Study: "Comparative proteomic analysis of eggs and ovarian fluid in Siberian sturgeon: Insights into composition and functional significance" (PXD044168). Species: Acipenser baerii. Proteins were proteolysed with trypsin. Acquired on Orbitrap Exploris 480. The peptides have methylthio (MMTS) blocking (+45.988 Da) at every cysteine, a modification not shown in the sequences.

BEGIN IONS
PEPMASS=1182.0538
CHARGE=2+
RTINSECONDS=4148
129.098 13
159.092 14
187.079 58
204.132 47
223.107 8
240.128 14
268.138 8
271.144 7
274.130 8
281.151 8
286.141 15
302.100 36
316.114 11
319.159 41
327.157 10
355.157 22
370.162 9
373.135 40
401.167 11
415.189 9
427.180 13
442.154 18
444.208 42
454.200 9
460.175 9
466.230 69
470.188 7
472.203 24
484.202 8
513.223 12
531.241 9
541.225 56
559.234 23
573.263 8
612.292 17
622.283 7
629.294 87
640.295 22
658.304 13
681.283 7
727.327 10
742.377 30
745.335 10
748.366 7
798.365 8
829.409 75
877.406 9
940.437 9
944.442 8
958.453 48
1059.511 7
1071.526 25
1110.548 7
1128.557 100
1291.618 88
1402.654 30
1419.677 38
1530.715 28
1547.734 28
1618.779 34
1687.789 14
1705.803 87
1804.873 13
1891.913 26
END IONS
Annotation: 1128.557 y_10 | 1291.618 y_11 | 629.294 y_5 | 1705.803 y_15 | 829.409 y_7 | 466.230 y_4 | 541.225 b_6-H2O | 958.453 y_8 | 204.132 y_2 | 444.208 a_5 | 319.159 y_3 | 373.135 b_4 | 1419.677 y_12 | 302.100 int. DEG | 1618.779 y_14 | 742.377 y_6 | 1402.654 y_12-NH3 | 1547.734 y_13 | 1530.715 y_13-NH3 | 1891.913 y_17 | 1071.526 y_9 | 472.203 b_5 | 559.234 b_6 | 640.295 b_7-H2O | 286.141 int. EGV | 1687.789 y_15-H2O | 1804.873 y_16 | 658.304 b_7 | 401.167 int. DEGV | 316.114 b_3 | 745.335 b_8 | 727.327 b_8-H2O | 940.437 y_8-H2O | 531.241 a_6 | 798.365 b_9-H2O | 1110.548 y_10-H2O
Proposed sequence: ADEGVSVSAQQYGLESLYFDGK [firm]
Mods: none | Chemical formula: C104H155N25O38 | Precursor error: -1.5 ppm | Matched intensity: 79% | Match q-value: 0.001 | Neutral mass: 2362.093 Da | Residues whose order the peaks leave open: A1-E3, G21-K22